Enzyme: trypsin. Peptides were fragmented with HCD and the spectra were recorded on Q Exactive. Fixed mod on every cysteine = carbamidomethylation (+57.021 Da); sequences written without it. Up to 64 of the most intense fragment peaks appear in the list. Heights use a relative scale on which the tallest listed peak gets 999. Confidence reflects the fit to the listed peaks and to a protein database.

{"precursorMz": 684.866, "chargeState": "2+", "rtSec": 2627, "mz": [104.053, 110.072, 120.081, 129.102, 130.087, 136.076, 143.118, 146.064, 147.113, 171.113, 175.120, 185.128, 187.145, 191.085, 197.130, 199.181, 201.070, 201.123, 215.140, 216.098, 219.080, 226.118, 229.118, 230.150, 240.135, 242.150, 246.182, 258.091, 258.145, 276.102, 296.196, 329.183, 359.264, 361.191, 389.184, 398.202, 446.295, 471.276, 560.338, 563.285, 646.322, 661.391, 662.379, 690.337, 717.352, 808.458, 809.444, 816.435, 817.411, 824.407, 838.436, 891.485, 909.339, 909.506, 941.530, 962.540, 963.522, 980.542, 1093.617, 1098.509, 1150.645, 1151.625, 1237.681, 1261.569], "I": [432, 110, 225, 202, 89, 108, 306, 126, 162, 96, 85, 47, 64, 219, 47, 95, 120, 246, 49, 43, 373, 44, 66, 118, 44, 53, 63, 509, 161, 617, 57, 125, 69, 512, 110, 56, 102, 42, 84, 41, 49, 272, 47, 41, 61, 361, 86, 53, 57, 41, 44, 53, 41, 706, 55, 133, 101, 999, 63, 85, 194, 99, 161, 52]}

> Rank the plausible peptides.
MSGIATFTNSLVK
Probability: 99%
Alternative assignments: n/a

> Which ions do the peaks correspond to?
imm. M at 104.053 | imm. F at 120.081 | y1-H2O at 129.102 | y1-NH3 at 130.087 | internal-GI-CO at 143.118 | y1 at 147.113 | internal-GI at 171.113 | internal-IA at 185.128 | a2 at 191.085 | b2-H2O at 201.070 | internal-SL at 201.123 | internal-TN at 216.098 | b2 at 219.080 | internal-SGI-H2O at 240.135 | internal-GIA at 242.150 | y2 at 246.182 | b3-H2O at 258.091 | internal-SGI at 258.145 | b3 at 276.102 | internal-SGIA at 329.183 | y3 at 359.264 | a4 at 361.191 | b4 at 389.184 | y4 at 446.295 | y5 at 560.338 | y6 at 661.391 | b7-H2O at 690.337 | y7 at 808.458 | y8-H2O at 891.485 | y8 at 909.506 | y9-H2O at 962.540 | y9-NH3 at 963.522 | y9 at 980.542 | y10 at 1093.617 | y11 at 1150.645 | y12 at 1237.681